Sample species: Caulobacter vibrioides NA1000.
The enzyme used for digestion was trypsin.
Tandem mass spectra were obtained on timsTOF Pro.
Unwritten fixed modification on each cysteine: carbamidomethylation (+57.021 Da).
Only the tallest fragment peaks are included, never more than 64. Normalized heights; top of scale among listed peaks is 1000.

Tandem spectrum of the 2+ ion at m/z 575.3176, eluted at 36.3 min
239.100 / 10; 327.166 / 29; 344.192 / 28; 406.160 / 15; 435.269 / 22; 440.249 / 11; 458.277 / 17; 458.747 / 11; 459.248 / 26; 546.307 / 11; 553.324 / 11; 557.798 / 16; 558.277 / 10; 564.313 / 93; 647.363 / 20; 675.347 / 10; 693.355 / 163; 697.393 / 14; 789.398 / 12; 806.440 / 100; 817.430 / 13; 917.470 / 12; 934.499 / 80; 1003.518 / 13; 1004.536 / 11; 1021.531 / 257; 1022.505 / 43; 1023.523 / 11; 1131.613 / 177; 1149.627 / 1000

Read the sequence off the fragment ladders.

Since the precursor at m/z 575.3176 has charge 2+, its neutral mass is 1148.621 Da.

Start at 19.018 (water plus a proton) and follow the y series from the C-terminus:
y(n) 435.269: +416.251 = residues left unassigned
y(n) 564.313: +129.044 = E
y(n) 693.355: +129.042 = E
y(n) 806.440: +113.085 = L/I
y(n) 934.499: +128.059 = Q
y(n) 1021.531: +87.032 = S
Spacing between the final y ion and MH+: 128.10 = K

Result: KSQLEE[gap 416.251], incomplete where a mass is shown. L stands for leucine or isoleucine, which have the same mass.

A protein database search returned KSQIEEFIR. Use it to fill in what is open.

416.251 Da is FIR, whose residues add up to 416.254.
Whole peptide: calculated 1148.619 Da, measured 1148.621.

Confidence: very strong
Marked peaks:
- 435.27: y(3)
- 564.31: y(4)
- 693.36: y(5)
- 806.44: y(6)
- 934.50: y(7)
- 1021.53: y(8)
- 344.19: b(3)
- 546.31: y(4)-18
- 675.35: y(5)-18
- 917.47: y(7)-17
- 458.75: y(7)-18^2
- 1003.52: y(8)-18
- 327.17: b(3)-17
- 440.25: b(4)-17
- 1149.63: parent
- 406.16: EEF internal